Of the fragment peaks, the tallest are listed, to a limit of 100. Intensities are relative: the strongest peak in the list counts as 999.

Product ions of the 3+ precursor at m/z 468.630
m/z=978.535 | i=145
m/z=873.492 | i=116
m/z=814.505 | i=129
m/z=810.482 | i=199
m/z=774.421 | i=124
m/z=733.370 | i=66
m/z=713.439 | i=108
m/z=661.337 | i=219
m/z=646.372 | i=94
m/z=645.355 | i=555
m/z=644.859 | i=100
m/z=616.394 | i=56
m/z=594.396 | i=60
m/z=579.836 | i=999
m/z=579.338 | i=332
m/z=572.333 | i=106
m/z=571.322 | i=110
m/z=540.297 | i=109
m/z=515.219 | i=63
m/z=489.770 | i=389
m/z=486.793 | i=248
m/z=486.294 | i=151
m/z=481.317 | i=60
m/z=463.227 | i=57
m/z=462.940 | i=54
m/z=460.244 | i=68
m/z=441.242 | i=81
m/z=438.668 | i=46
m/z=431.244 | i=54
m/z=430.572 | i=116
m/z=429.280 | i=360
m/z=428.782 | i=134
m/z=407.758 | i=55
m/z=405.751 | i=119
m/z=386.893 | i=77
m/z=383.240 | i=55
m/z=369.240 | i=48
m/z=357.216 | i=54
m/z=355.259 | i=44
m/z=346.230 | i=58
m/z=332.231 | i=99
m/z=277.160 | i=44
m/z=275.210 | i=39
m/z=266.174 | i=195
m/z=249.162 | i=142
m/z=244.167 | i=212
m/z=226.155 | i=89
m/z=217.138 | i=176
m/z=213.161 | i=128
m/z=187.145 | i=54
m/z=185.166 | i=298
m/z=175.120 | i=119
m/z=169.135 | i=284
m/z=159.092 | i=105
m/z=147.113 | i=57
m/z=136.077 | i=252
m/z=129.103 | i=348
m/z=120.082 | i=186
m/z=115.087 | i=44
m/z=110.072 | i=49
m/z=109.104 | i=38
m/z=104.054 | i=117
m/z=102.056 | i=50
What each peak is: y1 = 147.113, y2 = 244.167, y5 = 616.394, y6 = 713.439, y6^2 = 357.216, y7 = 810.482, y7^2 = 405.751, b6 = 594.396, b7^2 = 346.230, y1-H2O = 129.103, y2-H2O = 226.155, immonium F = 120.082
Peptide: LGPVKVPPFPKPK
Posterior probability: 90%
Formula: C70H114N16O14
Calculated mass: 1402.8700 Da
Backbone bonds with an ion: 5 of 12
Residues whose order the peaks leave open: L1-V6, F9-K11

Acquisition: Source organism: Acididesulfobacillus acetoxydans. Experimental condition: strain: DSM 29876; material: cells; medium: anoxic basal medium with glycerol and yeast extract; time: mid-exponential phase; treatment: sulfate as electron acceptor (20 mM sulfate). Proteolytic enzyme: trypsin. The mass spectrometer used was Orbitrap Exploris 480, with HCD as the fragmentation method.